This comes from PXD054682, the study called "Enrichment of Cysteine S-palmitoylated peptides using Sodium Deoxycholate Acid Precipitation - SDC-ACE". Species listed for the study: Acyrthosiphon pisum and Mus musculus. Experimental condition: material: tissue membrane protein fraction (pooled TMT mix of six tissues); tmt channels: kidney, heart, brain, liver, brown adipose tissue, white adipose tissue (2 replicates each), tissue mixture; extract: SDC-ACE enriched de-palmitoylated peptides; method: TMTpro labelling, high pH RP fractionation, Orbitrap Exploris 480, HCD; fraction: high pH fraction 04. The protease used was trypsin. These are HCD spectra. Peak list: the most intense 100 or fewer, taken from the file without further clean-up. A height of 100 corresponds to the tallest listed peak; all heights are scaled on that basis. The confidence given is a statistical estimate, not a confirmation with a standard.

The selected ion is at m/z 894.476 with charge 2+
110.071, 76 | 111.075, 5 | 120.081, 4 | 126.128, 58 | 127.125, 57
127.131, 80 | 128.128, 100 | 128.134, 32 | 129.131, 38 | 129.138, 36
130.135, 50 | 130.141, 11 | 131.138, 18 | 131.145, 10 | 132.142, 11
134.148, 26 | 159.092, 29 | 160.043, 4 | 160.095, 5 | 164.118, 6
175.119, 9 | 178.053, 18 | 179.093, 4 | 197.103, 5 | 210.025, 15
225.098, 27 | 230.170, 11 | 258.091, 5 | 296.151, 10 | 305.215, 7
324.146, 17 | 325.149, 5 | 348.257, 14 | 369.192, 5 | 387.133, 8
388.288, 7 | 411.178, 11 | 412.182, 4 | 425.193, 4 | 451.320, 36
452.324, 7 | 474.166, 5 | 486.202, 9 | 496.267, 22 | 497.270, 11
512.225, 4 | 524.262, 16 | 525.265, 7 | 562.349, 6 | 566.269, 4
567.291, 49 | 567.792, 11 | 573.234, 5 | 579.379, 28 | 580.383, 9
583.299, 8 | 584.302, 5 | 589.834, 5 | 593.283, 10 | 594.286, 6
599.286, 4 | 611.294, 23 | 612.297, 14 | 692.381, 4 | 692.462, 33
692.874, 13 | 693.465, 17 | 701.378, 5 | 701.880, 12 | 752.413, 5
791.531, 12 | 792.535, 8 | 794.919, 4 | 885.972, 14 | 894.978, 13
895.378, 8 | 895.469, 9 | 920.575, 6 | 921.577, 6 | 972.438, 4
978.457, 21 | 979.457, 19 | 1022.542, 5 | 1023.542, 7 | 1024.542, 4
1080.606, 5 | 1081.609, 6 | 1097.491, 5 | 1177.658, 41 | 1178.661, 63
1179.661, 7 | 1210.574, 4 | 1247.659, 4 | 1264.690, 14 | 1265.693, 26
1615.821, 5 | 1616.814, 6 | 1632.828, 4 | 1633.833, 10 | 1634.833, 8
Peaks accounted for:
451.320: y1 +K[+304.2071]
579.379: y2 +Q
692.462: y3 +L
791.531: y4 +V
920.575: y5 +E
1080.606: y6 +C[+57.0215]
1177.658: y7 +P
1264.690: y8 +S
701.378: y9^2 +H
524.262: b4
611.294: b5 +S
562.349: y2-NH3
1247.659: y8-NH3
369.192: b3-H2O
593.283: b5-H2O
496.267: a4
583.299: a5
197.103: int HS-CO
225.098: int HS
258.091: int PC[+57.0215]
296.151: int WH-CO
324.146: int WH
387.133: int PC[+57.0215]E
411.178: int WHS
425.193: int TWH
474.166: int SPC[+57.0215]E
486.202: int PC[+57.0215]EV
512.225: int TWHS
599.286: int PC[+57.0215]EVL
110.071: H immonium
159.092: W immonium
305.215: tag ion
126.128: reporter ion
127.125: reporter ion
127.131: reporter ion
128.128: reporter ion
128.134: reporter ion
129.131: reporter ion
129.138: reporter ion
130.135: reporter ion
130.141: reporter ion
131.138: reporter ion
131.145: reporter ion
132.142: reporter ion
134.148: reporter ion
111.075: H immonium isotope
160.095: W immonium isotope
325.149: int WH isotope
412.182: int WHS isotope
452.324: y1 isotope
497.270: a4 isotope
525.265: b4 isotope
580.383: y2 isotope
584.302: a5 isotope
594.286: b5-H2O isotope
612.297: b5 isotope
693.465: y3 isotope
792.535: y4 isotope
921.577: y5 isotope
1081.609: y6 isotope
Candidate peptides: {"VTWHSPC[+57.0215]EVLQK[+304.2071]": 0.99}
Mods: carbamidomethylation on C7 and a TMTpro tag on K12; Chemical formula: C74[13C]7H127N19[15N]2O22S; Share of listed intensity explained: 72%; Bonds covered: 9 of 11; Protein's organism: Mus musculus; Measured neutral mass: 1786.937 Da